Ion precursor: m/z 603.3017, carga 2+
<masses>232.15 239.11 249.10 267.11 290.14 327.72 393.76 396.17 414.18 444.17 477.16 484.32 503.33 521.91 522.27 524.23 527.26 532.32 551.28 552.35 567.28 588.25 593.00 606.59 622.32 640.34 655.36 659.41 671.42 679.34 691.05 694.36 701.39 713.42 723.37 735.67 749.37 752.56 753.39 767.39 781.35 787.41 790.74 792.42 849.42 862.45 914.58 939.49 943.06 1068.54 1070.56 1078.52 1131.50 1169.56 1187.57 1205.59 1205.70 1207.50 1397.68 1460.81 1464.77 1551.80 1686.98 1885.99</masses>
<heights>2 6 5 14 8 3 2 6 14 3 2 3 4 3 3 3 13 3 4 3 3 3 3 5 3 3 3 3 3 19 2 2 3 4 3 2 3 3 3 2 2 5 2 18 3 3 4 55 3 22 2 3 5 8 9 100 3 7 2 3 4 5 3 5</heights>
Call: HEFLIFEDR (confident)
Modifications: none
Precursor mass error: +1.0 ppm
Matched intensity: 63%
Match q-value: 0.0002
Source protein: Uridine 5'-monophosphate synthase (Umps, P13439)
Protein positions: 305-313
Organism: Mus musculus
Neutral mass: 1204.589 Da
Stretches of unproven order: D8-R9
Peaks accounted for: 239.11 = a2, 249.10 = b2-H2O, 267.11 = b2, 290.14 = y2, 396.17 = b3-H2O, 414.18 = b3, 527.26 = b4, 640.34 = b5, 679.34 = y5, 787.41 = b6, 792.42 = y6, 939.49 = y7, 1068.54 = y8, 1205.59 = p

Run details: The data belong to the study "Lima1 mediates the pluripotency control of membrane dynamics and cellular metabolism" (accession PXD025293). Source species: Mus musculus. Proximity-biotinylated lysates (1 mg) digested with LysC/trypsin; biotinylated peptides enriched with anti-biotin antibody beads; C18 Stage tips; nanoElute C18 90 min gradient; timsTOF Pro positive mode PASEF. The sample: treatment: proximity-dependent biotinylation of Lima1 interactors; extract: anti-biotin antibody enrichment of biotinylated peptides. The proteins underwent trypsin digestion. Spectra from timsTOF Pro. Peaks come from MaxQuant's processed lists, in which most multiply charged fragments are given as 1+.